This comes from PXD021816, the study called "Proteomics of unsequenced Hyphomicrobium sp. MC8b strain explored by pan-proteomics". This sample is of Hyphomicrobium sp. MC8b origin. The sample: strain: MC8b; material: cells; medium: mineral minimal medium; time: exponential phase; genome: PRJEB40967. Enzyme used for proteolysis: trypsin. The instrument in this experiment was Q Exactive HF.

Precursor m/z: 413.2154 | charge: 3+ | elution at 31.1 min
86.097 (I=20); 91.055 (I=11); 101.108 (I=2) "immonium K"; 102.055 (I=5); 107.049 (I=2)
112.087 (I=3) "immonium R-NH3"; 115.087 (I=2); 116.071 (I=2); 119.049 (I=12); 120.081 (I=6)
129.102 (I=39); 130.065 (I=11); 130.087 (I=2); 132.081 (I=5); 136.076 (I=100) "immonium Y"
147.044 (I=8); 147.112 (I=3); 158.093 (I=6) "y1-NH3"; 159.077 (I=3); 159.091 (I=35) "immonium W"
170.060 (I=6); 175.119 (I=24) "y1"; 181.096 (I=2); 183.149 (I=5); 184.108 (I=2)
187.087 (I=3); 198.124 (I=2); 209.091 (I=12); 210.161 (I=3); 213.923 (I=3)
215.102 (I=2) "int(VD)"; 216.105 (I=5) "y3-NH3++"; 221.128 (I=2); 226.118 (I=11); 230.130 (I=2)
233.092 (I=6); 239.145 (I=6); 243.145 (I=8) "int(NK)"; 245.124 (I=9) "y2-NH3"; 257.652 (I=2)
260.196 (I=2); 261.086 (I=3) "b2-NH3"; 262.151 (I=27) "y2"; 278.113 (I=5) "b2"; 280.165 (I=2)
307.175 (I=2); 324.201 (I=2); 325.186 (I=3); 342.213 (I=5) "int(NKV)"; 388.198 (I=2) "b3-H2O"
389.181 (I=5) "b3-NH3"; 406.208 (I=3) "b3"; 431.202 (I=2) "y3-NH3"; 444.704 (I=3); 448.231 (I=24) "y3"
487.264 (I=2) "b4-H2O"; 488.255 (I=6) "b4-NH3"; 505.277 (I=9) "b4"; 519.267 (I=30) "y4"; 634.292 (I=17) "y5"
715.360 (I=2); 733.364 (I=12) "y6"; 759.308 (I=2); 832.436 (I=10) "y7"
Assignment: YNKVVDAWSR [almost certain]
Formula: C56H84N16O16
Matched intensity: 62%
Bond coverage: 8 of 9
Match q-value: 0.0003
Precursor neutral mass: 1236.624 Da
Order not shown by the fragments: Y1-N2